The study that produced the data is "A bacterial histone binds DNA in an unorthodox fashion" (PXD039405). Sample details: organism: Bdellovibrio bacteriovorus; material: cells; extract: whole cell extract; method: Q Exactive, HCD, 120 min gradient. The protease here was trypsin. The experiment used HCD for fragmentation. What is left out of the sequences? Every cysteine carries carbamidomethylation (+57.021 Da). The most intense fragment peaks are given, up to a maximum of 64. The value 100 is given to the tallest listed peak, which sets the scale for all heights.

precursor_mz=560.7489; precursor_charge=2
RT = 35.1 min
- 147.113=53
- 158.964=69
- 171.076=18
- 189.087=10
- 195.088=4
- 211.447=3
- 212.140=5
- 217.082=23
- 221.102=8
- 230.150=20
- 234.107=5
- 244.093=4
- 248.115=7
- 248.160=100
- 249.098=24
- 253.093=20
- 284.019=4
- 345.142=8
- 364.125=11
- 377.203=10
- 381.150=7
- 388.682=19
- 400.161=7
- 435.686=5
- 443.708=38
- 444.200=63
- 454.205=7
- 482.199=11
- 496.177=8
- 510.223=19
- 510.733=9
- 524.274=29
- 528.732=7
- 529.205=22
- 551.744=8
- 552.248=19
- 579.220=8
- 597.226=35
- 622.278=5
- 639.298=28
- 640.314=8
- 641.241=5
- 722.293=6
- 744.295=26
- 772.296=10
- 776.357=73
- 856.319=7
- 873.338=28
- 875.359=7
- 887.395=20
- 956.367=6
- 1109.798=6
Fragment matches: y1 = 147.11 | y2 = 248.16 | y3 = 377.20 | y4 = 524.27 | y5 = 639.30 | y6 = 776.36 | y6²⁺ = 388.68 | y8²⁺ = 510.22 | b2 = 217.08 | b3 = 345.14 | b4 = 482.20 | b5 = 597.23 | b6 = 744.30 | b7 = 873.34 | y2-H2O = 230.15 | y7-NH3 = 887.40 | y7-H2O²⁺ = 443.71 | y7-NH3²⁺ = 444.20 | b5-H2O = 579.22 | b8-H2O = 956.37 | a2 = 189.09 | a4 = 454.21 | precursor-H2O²⁺ = 551.74 | internal-DQ = 244.09 | internal-HD = 253.09 | internal-DQH = 381.15 | internal-HDF = 400.16 | internal-DQHD = 496.18 | internal-HDFE = 529.21
Match: TDQHDFETK
Assignment confidence: almost certain, 99%
Modifications: none | Mass error: -0.0 ppm | Bond coverage: 8 of 8 | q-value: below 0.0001 | Source protein: Translation initiation factor IF-3 (infC, A0A1Z3N990) | Protein's organism: Bdellovibrio bacteriovorus | Order not shown by the fragments: none